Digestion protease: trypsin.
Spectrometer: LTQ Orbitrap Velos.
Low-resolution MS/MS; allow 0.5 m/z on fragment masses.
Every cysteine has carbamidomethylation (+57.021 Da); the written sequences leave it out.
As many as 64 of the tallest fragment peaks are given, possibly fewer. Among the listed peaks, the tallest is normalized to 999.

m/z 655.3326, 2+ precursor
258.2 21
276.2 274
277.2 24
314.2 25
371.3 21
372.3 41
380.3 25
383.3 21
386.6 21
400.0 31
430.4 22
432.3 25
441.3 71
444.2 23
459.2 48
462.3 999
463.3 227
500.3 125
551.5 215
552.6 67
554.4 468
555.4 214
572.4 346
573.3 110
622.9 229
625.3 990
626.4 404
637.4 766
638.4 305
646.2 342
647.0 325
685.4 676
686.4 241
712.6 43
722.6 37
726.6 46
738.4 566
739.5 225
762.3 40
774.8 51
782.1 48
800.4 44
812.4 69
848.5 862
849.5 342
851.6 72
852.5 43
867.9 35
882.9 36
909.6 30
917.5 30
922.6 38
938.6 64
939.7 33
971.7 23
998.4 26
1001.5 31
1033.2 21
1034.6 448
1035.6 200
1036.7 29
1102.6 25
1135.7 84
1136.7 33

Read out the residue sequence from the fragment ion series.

Precursor m/z 655.3326 at 2+ works out to 1308.651 Da neutral mass.

The y ions, taken from the C-terminus, build up from water plus a proton (19.018):
y2 276.2: +257.2 = a gap consistent with A + W, or C(+57.02) + P, or E + K/Q, or R + T
y3 462.3: +186.1 = W
y4 625.3: +163.0 = Y
y5 738.4: +113.1 = L/I
y6 851.6: +113.2 = L/I
y7 938.6: +87.0 = S
MH+ - last y ion: 371.1 = unidentified residues

b ions read from the N-terminal end; the starting point is a proton (1.007):
b(n) 372.3: +371.3 = unidentified residues
b(n) 459.2: +86.9 = S
b(n) 572.4: +113.2 = L/I
b(n) 685.4: +113.0 = L/I
b(n) 848.5: +163.1 = Y
b(n) 1034.6: +186.1 = W
b(n) 1135.7: +101.1 = T
(MH+ - H2O) less the final b ion: 155.9 = R

These singly charged ions give only part of the sequence: <gap 371.3>SLLYWTR. Leu and Ile weigh the same, so both are written L.

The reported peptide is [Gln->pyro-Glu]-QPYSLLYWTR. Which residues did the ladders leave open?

The gap of 371.3 is [Gln->pyro-Glu]-QPY, calculated 371.148.
Calculated mass 1308.650 Da; observed 1308.651 Da.

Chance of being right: 99%
Interpreted peaks:
258.2  y(2)-18
276.2  y(2)
372.3  b(3)
441.3  b(4)-18
444.2  y(3)-18
459.2  b(4)
462.3  y(3)
463.3  y(3) iso1
551.5  y(8)^2
554.4  b(5)-18
555.4  b(5)-18 iso1
572.4  b(5)
573.3  b(5) iso1
625.3  y(4)
626.4  y(4) iso1
646.2  p-18^2
685.4  b(6)
686.4  b(6) iso1
738.4  y(5)
739.5  y(5) iso1
848.5  b(7)
849.5  b(7) iso1
851.6  y(6)
852.5  y(6) iso1
938.6  y(7)
939.7  y(7) iso1
1034.6  b(8)
1035.6  b(8) iso1
1135.7  b(9)
1136.7  b(9) iso1